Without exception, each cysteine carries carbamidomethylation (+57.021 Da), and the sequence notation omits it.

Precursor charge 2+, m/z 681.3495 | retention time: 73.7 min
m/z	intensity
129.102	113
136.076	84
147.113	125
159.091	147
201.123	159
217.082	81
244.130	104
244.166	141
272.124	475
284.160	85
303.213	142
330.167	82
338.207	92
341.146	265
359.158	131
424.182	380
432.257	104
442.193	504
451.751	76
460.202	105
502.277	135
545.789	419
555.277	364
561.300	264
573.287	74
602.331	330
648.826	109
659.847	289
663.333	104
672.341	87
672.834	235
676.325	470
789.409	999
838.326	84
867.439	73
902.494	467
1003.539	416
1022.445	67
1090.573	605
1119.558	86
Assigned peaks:
- 147.113: y1 +K
- 303.213: y2 +R
- 432.257: y3 +E
- 561.300: y4 +E
- 676.325: y5 +D
- 789.409: y6 +L
- 902.494: y7 +I
- 451.751: y7(2+)
- 1003.539: y8 +T
- 502.277: y8(2+)
- 1090.573: y9 +S
- 545.789: y9(2+)
- 602.331: y10(2+) +I
- 272.124: b2 +(carb)-DI
- 359.158: b3 +S
- 460.202: b4 +T
- 573.287: b5 +I
- 129.102: y1-H2O
- 341.146: b3-H2O
- 442.193: b4-H2O
- 555.277: b5-H2O
- 244.130: a2
- 672.341: p-H2O(2+)
- 672.834: p-NH3(2+)
- 201.123: IS internal
Potential peptides: {"(carb)-DISTILDEERK": "very high, 99%"}
Monoisotopic mass: 1360.6834 Da
Precursor error: +0.8 ppm

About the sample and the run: Species: Homo sapiens. Sample details: strain: U2OS; treatment: untreated; time: 0 h; extract: His10-SUMO-2 conjugate purification (denaturing). The digestion used trypsin. Fragmentation: HCD.